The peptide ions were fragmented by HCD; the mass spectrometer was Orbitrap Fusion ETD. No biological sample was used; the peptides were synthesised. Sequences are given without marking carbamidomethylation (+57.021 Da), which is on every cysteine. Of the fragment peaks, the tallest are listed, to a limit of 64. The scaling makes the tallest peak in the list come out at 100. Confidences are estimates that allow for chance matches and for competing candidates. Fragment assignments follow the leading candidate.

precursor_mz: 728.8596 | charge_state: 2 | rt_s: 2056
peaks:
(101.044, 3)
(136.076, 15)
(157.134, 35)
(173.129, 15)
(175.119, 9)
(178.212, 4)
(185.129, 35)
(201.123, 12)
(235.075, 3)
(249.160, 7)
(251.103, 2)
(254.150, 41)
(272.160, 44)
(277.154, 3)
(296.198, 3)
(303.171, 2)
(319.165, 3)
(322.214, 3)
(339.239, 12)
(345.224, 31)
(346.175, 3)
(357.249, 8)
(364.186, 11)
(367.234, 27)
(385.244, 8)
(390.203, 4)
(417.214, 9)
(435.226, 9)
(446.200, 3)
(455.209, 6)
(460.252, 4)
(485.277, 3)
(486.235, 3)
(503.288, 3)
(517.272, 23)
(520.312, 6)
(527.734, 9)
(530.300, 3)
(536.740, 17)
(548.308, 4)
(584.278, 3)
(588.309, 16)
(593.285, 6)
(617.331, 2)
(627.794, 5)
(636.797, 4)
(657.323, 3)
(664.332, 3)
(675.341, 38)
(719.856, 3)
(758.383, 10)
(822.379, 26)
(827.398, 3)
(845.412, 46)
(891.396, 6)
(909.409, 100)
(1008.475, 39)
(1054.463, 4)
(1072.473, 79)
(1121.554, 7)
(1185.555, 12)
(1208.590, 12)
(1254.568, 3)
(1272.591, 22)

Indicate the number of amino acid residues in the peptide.
Residues: 14.

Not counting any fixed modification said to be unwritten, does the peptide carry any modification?
Yes, the peptide bears oxidation on M7.

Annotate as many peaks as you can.
y9 909.41
y10 1072.47
y9-CH4SO 845.41
b3 272.16
b3-H2O 254.15
y10-CH4SO 1008.48
y7 675.34
a2 157.13
b2 185.13
y3 345.22
b4-H2O 367.23
y8 822.38
y5 517.27
y12 1272.59
y10++ 536.74
y6 588.31
immonium Y 136.08
internal-LS-CO 173.13
internal-LS 201.12
y11 1185.56
y12-CH4SO 1208.59
internal-SLY 364.19
y8-CH4SO 758.38
y1 175.12
y10-H2O++ 527.73
a4 357.25
b4 385.24
internal-LY-CO 249.16
y11-CH4SO 1121.55
y11++ 593.29
y9-H2O 891.40
y9++ 455.21
a5 520.31
y12-H2O++ 627.79
b5 548.31
y12++ 636.80
y4 460.25
y10-H2O 1054.46
b5-H2O 530.30
internal-SLY-H2O 346.18
internal-LY 277.15
y9-H2O++ 446.20
prec-H2O++ 719.86
y11-H2O++ 584.28
internal-SM[Oxidation] 235.08
y12-H2O 1254.57
internal-YS 251.10
b6-H2O 617.33

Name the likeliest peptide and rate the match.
{"ALSLYSM[Oxidation]SAGDGLR": 0.99}